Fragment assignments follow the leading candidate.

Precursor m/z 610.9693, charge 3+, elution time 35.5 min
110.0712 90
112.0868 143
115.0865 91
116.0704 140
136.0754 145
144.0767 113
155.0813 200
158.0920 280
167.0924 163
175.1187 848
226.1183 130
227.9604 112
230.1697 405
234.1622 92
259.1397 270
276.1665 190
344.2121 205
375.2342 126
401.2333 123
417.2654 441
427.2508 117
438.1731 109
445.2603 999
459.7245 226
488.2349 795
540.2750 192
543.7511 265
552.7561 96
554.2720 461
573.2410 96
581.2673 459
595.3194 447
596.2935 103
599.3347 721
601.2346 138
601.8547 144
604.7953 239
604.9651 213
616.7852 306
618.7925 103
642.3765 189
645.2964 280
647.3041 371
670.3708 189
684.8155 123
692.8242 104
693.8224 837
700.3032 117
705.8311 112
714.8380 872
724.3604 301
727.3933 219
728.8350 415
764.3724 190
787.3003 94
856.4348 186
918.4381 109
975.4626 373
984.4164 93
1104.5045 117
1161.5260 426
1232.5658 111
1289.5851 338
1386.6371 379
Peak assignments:
| m/z | ion |
|---|---|
| 445.26 | b3 |
| 175.12 | y1 |
| 693.82 | y13^2 |
| 488.23 | y8^2 |
| 599.33 | b5 |
| 554.27 | b10^2 |
| 581.27 | y10^2 |
| 595.32 | y5 |
| 417.27 | a3 |
| 1161.53 | y10 |
| 728.84 | b13^2 |
| 230.17 | whole tag |
| 1386.64 | y13 |
| 975.46 | y8 |
| 647.30 | b12^2 |
| 1289.59 | y12 |
| 616.79 | y11^2 |
| 724.36 | y6 |
| 645.30 | y12^2 |
| 158.09 | y1-17 |
| 259.14 | y2-17 |
| 543.75 | y9-18^2 |
| 459.72 | y7^2 |
| 727.39 | b7 |
| 604.97 | p-18^3 |
| 344.21 | b2 |
| 155.08 | int. PG |
| 276.17 | y2 |
| 642.38 | a6 |
| 670.37 | b6 |
| 856.43 | b8 |
| 136.08 | imm Y |
| 112.09 | imm R-17 |
| 226.12 | int. PGA |
| 375.23 | y3 |
| 684.82 | y13-18^2 |
| 1104.50 | y9 |
| 427.25 | b3-18 |
| 1232.57 | y11 |
| 438.17 | int. GEGH[Carbamidomethyl] |
| 918.44 | y7 |
| 618.79 | b11^2 |
| 552.76 | y9^2 |
| 110.07 | imm H |
Putative peptide: [TMT6plex]-GGTPGAGEGH[Carbamidomethyl]EGYVTR
Match confidence: 0.90
Alternatives: none found
Formula: C74[13C]4H120N23[15N]O27; Monoisotopic mass: 1829.8859 Da; Intensity explained: 81%; Bonds covered: 14 of 15; Observed mass: 1829.886 Da; Residues the ladder does not order: G1-G2

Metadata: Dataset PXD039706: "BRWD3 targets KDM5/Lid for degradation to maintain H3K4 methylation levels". The origin of the sample is Drosophila melanogaster. The sample: material: embryos; time: 18-24 h after egg laying; extract: anti-HA immunoprecipitation; mixed conditions: BRWD3-HA IP and Oregon-R control IP, 3 replicates each. The peptides come from proteins digested with trypsin. These are HCD spectra acquired on Orbitrap Fusion.